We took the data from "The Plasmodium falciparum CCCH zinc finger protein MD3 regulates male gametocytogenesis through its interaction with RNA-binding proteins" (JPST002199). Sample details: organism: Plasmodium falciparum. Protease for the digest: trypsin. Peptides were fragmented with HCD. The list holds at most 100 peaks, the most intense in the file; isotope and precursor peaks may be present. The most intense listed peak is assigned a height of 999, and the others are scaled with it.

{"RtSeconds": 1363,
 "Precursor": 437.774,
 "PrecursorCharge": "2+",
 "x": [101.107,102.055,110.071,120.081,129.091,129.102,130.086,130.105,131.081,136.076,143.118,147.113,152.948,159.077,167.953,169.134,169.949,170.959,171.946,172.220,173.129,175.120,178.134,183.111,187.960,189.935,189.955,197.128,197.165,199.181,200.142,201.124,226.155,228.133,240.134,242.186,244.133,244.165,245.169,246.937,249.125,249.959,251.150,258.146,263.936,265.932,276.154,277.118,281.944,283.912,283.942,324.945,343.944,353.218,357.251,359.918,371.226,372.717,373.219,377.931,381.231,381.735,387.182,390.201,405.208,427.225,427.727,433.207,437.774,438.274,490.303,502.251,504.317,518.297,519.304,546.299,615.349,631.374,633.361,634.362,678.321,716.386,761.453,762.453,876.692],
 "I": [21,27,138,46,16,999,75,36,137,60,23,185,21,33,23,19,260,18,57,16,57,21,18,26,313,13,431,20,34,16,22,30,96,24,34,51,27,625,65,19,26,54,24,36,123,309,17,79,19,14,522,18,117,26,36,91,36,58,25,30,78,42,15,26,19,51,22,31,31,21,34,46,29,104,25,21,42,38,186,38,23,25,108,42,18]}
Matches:
1. LKEFIPK | 0.99
Molecular formula: C43H71N9O10
Monoisotopic mass: 873.5324 Da
Matched intensity: 47%
Bond coverage: 6 of 6
Residues whose order the peaks leave open: none
Peak labels:
129.10 → y1-H2O
244.17 → y2
633.36 → y5
147.11 → y1
761.45 → y6
518.30 → b4
226.16 → y2-H2O
381.23 → y6^2
130.09 → y1-NH3
245.17 → y2+i
372.72 → y6-NH3^2
242.19 → b2
120.08 → immonium F
762.45 → y6+i
381.74 → y6^2+i
615.35 → y5-H2O
631.37 → b5
634.36 → y5+i
130.11 → y1-H2O+i
357.25 → y3
371.23 → b3
490.30 → a4
437.77 → parent^2
504.32 → y4
102.06 → immonium E
353.22 → b3-H2O
390.20 → internal EFI
519.30 → b4+i
373.22 → y6-NH3^2+i
101.11 → immonium K
438.27 → parent^2+i